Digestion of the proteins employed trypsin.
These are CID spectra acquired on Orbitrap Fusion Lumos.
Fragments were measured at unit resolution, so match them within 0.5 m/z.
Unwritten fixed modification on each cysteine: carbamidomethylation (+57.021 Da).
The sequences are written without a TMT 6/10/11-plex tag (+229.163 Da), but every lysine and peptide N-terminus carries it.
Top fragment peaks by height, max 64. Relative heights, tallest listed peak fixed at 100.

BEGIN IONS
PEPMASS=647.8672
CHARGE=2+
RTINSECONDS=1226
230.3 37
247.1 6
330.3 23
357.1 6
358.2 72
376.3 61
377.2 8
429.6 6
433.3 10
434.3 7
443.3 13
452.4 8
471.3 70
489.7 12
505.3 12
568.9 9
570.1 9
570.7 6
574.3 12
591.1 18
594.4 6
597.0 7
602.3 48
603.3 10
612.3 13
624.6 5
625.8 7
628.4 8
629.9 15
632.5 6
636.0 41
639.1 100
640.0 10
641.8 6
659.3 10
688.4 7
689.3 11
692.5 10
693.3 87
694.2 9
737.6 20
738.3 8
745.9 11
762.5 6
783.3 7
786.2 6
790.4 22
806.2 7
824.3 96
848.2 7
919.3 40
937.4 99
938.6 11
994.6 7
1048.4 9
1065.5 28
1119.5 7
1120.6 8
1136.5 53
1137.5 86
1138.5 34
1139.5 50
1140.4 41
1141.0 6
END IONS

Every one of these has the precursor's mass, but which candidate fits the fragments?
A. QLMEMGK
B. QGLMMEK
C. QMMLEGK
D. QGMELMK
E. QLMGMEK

Answer: E, QLMGMEK. b and y ion matches: 9 for A, 8 for B, 7 for C, 4 for D and 12 for E.

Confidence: very strong, 99%
Annotated peaks: 330.3 = a1, 358.2 = b1, 376.3 = y1, 377.2 = y1 13C, 443.3 = a2, 471.3 = b2, 505.3 = y2, 574.3 = a3, 602.3 = b3, 603.3 = b3 13C, 639.1 = parent-H2O^2+, 659.3 = b4, 693.3 = y4, 694.2 = y4 13C, 790.4 = b5, 824.3 = y5, 919.3 = b6, 937.4 = y6